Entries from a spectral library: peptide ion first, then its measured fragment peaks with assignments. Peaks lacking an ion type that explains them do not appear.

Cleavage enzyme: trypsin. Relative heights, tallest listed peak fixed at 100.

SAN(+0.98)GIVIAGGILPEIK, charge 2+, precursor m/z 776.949
147.112 20 y1
286.140 13 int. N(+0.98)GI
313.117 12 b4-H2O
331.124 36 b4
340.187 14 int. LPE
416.215 42 a5
426.199 26 b5-H2O
444.211 21 b5
486.290 100 y4
525.263 16 b6-H2O
543.283 19 b6
599.383 21 y5
826.506 44 y8
897.541 67 y9
1010.624 71 y10
1109.693 69 y11
Est. probability: 0.95